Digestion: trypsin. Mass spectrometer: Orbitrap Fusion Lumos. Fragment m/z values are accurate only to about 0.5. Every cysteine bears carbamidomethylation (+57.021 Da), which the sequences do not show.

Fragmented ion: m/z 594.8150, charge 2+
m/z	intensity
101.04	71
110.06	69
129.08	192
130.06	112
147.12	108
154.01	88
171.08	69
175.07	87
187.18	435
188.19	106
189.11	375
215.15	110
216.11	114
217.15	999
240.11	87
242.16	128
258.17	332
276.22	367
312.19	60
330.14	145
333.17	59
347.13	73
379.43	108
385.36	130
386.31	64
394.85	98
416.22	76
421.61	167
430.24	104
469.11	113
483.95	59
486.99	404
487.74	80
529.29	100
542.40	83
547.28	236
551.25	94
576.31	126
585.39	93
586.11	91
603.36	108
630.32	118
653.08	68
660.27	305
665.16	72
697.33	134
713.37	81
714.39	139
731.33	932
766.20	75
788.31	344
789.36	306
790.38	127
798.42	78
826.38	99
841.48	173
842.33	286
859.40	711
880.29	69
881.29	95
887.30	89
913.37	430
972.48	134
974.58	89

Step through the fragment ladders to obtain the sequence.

The 2+ precursor at m/z 594.8150 corresponds to a neutral mass of 1187.615 Da.

Start at 19.018 (water plus a proton) and follow the y series from the C-terminus:
y1 147.12: +128.10 = K/Q
y2 276.22: +129.10 = E
y4 547.28: +271.06 = tentatively D + R, order unknown
y5 660.27: +112.99 = L/I
y6 731.33: +71.06 = A
y7 859.40: +128.07 = K/Q
y8 972.48: +113.08 = L/I
How far from the last y ion to MH+? 216.14 = tentatively D + T, or E + S, order unknown

b ions in order from the N-terminus, measured from a proton (1.007):
b2 217.15: +216.14 = tentatively D + T, or E + S, order unknown
b3 330.14: +112.99 = L/I
b5 529.29: +199.15 = tentatively A + K/Q, order unknown
b7 798.42: +269.13 = tentatively L/I + R, order unknown
b8 913.37: +114.95 = D
Mass difference, last b ion to MH+ minus H2O: 257.24 = tentatively A + W, or C(+57.02) + P, or E + K/Q, or R + T, order unknown

b 798.42 plus y 547.28 differs from the neutral mass plus two protons by 156.07 = R

Reading, N- to C-terminus: [gap 216.14]L(K/Q)ALRDE(K/Q) (unresolved stretches are given as masses). Leu and Ile weigh the same, so both are written L.

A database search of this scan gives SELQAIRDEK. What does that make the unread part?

Gap 216.14 -> SE (216.075)
Calculated mass 1187.615 Da; observed 1187.615 Da.

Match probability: 99%
Ion assignments: 129.08 = y(1)-H2O | 147.12 = y(1) | 189.11 = a(2) | 217.15 = b(2) | 276.22 = y(2) | 312.19 = b(3)-H2O | 330.14 = b(3) | 430.24 = y(7)^2 or a(4) | 486.99 = y(8)^2 | 529.29 = b(5) | 547.28 = y(4) | 551.25 = y(9)^2 | 660.27 = y(5) | 713.37 = y(6)-H2O | 731.33 = y(6) | 798.42 = b(7) | 859.40 = y(7) | 913.37 = b(8) | 972.48 = y(8)